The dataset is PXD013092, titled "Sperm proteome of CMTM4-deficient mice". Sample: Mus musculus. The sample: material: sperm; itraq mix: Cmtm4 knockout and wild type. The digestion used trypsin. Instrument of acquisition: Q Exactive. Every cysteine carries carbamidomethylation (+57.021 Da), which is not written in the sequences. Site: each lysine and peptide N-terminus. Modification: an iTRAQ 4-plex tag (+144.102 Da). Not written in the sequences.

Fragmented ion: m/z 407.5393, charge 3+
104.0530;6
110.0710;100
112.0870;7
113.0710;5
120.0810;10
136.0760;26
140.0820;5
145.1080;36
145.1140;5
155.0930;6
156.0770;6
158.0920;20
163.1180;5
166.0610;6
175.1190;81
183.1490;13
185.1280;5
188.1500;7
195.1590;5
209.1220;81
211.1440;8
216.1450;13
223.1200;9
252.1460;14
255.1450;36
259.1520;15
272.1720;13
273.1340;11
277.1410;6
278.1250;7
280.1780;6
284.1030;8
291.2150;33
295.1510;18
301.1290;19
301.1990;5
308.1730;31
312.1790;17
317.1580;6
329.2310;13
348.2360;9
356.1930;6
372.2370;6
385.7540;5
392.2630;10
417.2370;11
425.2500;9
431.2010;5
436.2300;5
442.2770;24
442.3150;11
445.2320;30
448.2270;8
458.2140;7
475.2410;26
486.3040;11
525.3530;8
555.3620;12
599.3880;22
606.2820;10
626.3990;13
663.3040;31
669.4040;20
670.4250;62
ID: YHLGMYHR, 90%
Modified residues: only the fixed ones
Molecular formula: C53[13C]3H81N16[15N]O12S
Mass error: -6.7 ppm
Matched intensity: 44%
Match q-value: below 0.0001
Protein: 2-oxoglutarate dehydrogenase complex component E1 (Ogdh, Q60597)
Position in protein: 349-356
Taxon: Mus musculus
Order not shown by the fragments: none
Peak identities:
immonium M	104.0530
immonium H	110.0710
immonium R-17	112.0870
immonium Y	136.0760
tag ion	145.1080
y1-17	158.0920
y1	175.1190
b2^2	223.1200
a1	280.1780
y2-17	295.1510
b1	308.1730
y2	312.1790
a2	417.2370
b2	445.2320
y3-17	458.2140
y3	475.2410
y4	606.2820
y5	663.3040